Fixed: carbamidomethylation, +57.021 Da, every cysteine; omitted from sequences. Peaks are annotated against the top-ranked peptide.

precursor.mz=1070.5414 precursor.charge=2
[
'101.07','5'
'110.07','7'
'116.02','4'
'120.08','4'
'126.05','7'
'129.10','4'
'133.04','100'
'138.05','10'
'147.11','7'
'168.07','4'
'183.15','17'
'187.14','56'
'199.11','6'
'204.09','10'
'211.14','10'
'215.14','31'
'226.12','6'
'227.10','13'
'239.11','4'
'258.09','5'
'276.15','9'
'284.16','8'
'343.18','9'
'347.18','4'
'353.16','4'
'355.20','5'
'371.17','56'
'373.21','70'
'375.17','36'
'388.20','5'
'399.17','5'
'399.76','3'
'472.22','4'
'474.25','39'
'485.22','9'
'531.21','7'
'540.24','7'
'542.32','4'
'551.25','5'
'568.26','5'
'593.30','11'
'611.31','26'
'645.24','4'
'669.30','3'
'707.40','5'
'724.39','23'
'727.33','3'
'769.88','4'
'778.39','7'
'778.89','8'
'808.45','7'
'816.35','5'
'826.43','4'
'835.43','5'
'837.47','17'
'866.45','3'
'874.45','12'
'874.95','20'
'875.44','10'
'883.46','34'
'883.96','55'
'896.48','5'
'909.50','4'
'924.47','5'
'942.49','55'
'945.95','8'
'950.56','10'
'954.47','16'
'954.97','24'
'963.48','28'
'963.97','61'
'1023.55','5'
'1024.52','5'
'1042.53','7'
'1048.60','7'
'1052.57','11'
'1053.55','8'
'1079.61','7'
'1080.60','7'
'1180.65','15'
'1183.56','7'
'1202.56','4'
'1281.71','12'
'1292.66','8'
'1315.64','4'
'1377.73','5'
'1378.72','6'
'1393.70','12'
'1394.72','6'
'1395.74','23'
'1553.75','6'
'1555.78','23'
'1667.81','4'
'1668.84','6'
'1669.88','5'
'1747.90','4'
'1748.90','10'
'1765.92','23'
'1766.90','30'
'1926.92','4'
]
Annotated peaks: Imm-H (110.07) | y1-H2O (129.10) | Imm-C(cam) (133.04) | y1 (147.11) | internal PL-CO (183.15) | a2 (187.14) | internal TP (199.11) | internal PL (211.14) | b2 (215.14) | internal PE (227.10) | internal HT (239.11) | internal CP (258.09) | y2 (276.15) | a3 (347.18) | y3-H2O (355.20) | internal ICP (371.17) | y3 (373.21) | b3 (375.17) | b4 (472.22) | y4 (474.25) | internal PLCN (485.22) | internal CPLC (531.21) | y5-H2O (593.30) | y5 (611.31) | y6 (724.39) | b6-H2O (727.33) | y13-NH3^2 (769.88) | y13^2 (778.39) | y13^2 13C (778.89) | y14-NH3^2 (826.43) | y7 (837.47) | y15-H2O^2 (874.45) | y15-NH3^2 (874.95) | b15-H2O^2 (875.44) | y15^2 (883.46) | y15^2 13C (883.96) | y8 (950.56) | y16-H2O^2 (954.47) | y16-NH3^2 (954.97) | y16^2 (963.48) | y16^2 13C (963.97) | y9 (1079.61) | y9 13C (1080.60) | y10 (1180.65) | y11 (1281.71) | y12-H2O (1377.73) | y12-NH3 (1378.72) | y12 (1395.74) | y13 (1555.78) | y14 (1668.84) | y15-H2O (1747.90) | y15-NH3 (1748.90) | y15 (1765.92) | y15 13C (1766.90)
Hits:
  TICPLCNTTELLLHTPEK	99%
PTMs: only the fixed ones; Molecular formula: C92H154N24O30S2; Precursor mass error: -1.0 ppm; Intensity explained: 77%; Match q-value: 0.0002; Species: Mus musculus; Observed mass: 2139.068 Da; Order not shown by the fragments: T1-I2

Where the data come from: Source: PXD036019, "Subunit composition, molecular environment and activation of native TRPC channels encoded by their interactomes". The study's record names Mus musculus and Rattus norvegicus. Sample conditions: material: brain plasma membrane-enriched fraction; genotype: TRPC1 knockout; treatment: affinity purification with anti-TRPC1 antibodies (1A+1B); extract: solubilised in ComplexioLyte CL-91. Digested with trypsin.